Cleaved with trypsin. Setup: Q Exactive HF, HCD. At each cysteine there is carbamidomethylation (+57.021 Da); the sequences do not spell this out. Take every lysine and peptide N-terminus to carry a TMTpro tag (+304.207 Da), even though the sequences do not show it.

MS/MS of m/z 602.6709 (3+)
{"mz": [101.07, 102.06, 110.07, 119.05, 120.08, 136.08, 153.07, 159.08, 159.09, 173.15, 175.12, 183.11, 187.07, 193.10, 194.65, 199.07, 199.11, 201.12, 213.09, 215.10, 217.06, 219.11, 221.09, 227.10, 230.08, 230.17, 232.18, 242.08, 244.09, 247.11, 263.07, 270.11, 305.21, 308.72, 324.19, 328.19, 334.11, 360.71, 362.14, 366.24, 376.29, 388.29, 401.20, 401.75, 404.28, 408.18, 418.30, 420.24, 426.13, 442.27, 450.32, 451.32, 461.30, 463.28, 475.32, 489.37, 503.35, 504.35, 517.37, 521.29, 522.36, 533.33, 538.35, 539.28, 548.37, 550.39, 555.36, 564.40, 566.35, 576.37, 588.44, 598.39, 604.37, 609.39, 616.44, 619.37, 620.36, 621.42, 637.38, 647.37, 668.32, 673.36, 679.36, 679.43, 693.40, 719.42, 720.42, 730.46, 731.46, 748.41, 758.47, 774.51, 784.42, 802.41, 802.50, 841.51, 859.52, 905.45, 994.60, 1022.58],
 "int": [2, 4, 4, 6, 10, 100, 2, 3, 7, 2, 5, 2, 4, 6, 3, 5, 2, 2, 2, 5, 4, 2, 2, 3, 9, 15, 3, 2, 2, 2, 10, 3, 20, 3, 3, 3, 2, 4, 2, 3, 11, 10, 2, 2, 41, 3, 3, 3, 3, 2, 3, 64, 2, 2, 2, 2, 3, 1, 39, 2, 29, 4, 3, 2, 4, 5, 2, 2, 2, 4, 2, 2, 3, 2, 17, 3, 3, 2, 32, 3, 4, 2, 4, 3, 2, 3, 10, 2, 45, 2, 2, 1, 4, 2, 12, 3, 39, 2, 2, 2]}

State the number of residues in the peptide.
The peptide has 11 residues.

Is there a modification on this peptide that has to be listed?
Yes. To be listed: oxidation on M8.

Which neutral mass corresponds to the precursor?
It is 1804.991 Da, since (m/z − 1.00728) × 3 gives that value.

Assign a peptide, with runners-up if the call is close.
VLVDAGYM[Oxidation]DAK, confident, 99%

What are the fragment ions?
m/z 136.08: immonium Y
m/z 159.08: internal DA-CO
m/z 187.07: internal DA
m/z 193.10: internal GY-CO
m/z 215.10: internal VD
m/z 221.09: internal GY
m/z 244.09: internal DAG
m/z 263.07: internal M[Oxidation]D
m/z 305.21: cleaved tag
m/z 328.19: internal LVD
m/z 334.11: internal M[Oxidation]DA
m/z 376.29: a1
m/z 404.28: b1
m/z 426.13: internal YM[Oxidation]D
m/z 451.32: y1
m/z 489.37: a2
m/z 504.35: y2-H2O
m/z 517.37: b2
m/z 522.36: y2
m/z 588.44: a3
m/z 616.44: b3
m/z 619.37: y3-H2O
m/z 620.36: y3-NH3
m/z 637.38: y3
m/z 720.42: y4-CH4SO
m/z 731.46: b4
m/z 774.51: a5
m/z 784.42: y4
m/z 802.50: b5
m/z 841.51: b6-H2O
m/z 859.52: b6
m/z 1022.58: b7

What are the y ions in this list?
y1, y2, y3 and y4.

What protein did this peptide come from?
GDP-mannose 4,6 dehydratase 2 (MUR1, P93031), residues 360 to 370.